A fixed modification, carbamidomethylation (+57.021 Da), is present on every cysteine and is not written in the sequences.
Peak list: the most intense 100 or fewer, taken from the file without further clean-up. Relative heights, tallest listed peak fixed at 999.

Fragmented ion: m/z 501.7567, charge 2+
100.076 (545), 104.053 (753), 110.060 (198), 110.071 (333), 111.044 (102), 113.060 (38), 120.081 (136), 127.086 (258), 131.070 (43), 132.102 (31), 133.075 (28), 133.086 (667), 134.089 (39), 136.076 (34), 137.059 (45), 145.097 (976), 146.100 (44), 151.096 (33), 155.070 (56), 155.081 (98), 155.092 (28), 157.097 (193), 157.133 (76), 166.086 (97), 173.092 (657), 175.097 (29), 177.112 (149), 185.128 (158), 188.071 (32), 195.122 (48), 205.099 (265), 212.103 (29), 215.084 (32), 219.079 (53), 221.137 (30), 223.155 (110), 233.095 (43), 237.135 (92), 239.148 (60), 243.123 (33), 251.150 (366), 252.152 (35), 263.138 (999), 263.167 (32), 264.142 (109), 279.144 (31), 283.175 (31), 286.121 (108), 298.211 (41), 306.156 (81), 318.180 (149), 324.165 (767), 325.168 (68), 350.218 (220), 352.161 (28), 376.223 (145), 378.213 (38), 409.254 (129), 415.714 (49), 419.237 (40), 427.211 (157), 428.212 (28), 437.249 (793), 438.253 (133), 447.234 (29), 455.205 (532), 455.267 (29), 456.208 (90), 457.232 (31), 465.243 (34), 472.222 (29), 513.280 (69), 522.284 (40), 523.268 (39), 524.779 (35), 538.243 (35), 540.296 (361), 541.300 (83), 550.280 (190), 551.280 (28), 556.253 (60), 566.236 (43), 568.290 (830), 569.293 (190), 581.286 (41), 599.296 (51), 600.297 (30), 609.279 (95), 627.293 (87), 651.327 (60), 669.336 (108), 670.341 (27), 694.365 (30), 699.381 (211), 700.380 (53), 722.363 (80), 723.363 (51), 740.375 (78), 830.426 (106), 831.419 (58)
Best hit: ATMSVHLPF
Est. probability: 99%
PTMs: none
Elemental formula: C46H71N11O12S
Calculated monoisotopic mass: 1001.5004 Da
Precursor mass error: -1.6 ppm
Explained intensity: 54%
Bond coverage: 6 of 8
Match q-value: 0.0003
Source protein: Septin-11 (SEPTIN11, Q9NVA2)
Organism: Homo sapiens
Neutral mass: 1001.499 Da
Marked peaks: imm(M) = 104.053; imm(H) = 110.071; imm(F) = 120.081; a2 = 145.097; a2+i = 146.100; b2-H2O = 155.081; y1 = 166.086; b2 = 173.092; y2 = 263.138; y2+i = 264.142; b3-H2O = 286.121; int. SVH-H2O = 306.156; int. SVH = 324.165; int. SVH+i = 325.168; int. VHL = 350.218; y3 = 376.223; y7^2 = 415.714; int. SVHL = 437.249; int. SVHL+i = 438.253; int. MSVH = 455.205; int. MSVH+i = 456.208; y8-H2O^2 = 457.232; b5-H2O = 472.222; y4 = 513.280; a6 = 599.296; a6+i = 600.297; b6-H2O = 609.279; b6 = 627.293; y6 = 699.381; y6+i = 700.380; b7-H2O = 722.363; b7-H2O+i = 723.363; b7 = 740.375; y7 = 830.426

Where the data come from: Sampled organism(s): Homo sapiens. Sample details: material: prefrontal cortex, sarkosyl-insoluble filament extract; clinical group: FTLD-TDP type C; extract: sarkosyl-insoluble, chymotrypsin digest; fraction: 1. The enzyme used for digestion was chymotrypsin. The fragmentation method was HCD, and the measurements were made on Q Exactive Plus.